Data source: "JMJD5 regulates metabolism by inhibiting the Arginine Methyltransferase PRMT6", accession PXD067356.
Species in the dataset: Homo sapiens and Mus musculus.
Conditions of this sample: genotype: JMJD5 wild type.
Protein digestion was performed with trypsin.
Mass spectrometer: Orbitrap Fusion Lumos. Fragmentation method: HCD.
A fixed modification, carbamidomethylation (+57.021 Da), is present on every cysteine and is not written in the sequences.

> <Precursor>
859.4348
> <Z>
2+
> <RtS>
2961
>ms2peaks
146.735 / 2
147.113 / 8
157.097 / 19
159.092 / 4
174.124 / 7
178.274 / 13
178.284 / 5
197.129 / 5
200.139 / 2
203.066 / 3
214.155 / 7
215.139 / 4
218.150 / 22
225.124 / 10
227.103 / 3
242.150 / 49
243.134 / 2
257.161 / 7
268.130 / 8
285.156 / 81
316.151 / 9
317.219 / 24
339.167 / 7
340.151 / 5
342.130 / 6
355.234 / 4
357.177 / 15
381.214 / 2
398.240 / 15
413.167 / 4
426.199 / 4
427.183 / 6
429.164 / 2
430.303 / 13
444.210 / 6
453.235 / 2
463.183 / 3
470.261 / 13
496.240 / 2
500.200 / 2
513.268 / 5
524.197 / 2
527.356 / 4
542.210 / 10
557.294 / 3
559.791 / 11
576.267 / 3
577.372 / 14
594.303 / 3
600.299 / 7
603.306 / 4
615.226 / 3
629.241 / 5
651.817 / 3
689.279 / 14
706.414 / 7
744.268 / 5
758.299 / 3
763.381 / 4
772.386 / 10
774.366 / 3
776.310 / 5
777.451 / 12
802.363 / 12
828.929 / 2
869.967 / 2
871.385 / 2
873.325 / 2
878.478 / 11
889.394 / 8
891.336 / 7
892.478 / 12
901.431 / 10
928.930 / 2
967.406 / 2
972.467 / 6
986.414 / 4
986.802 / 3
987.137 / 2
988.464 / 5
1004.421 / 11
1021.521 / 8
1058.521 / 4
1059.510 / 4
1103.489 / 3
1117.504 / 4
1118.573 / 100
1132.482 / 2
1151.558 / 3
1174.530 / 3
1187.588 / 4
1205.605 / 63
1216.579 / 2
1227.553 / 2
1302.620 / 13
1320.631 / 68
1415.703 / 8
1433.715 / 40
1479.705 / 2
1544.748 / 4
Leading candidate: (carb)-LQLDSPEDAEFIVAK (60%); or none of these (40%)
Peak assignments:
147.113,y1
157.097,b1
200.139,y2-H2O
203.066,int. DS
214.155,int. QL-CO
218.150,y2
227.103,int. PE
242.150,int. QL
257.161,a2
268.130,b2-NH3
285.156,b2
316.151,int. LDS
317.219,y3
342.130,int. PED
357.177,int. QLD
381.214,b3-NH3
398.240,b3
413.167,int. PEDA
429.164,int. DSPE
430.303,y4
444.210,int. QLDS
463.183,int. DAEF
496.240,b4-NH3
513.268,b4
542.210,int. PEDAE
559.791,y10++
577.372,y5
594.303,y11-H2O++
600.299,b5
603.306,y11++
651.817,y12-H2O++
689.279,int. PEDAEF
706.414,y6
772.386,y14-H2O++
777.451,y7
892.478,y8
1021.521,y9
1118.573,y10
1187.588,y11-H2O
1205.605,y11
1302.620,y12-H2O
1320.631,y12
1415.703,y13-H2O
1433.715,y13
1544.748,y14-NH3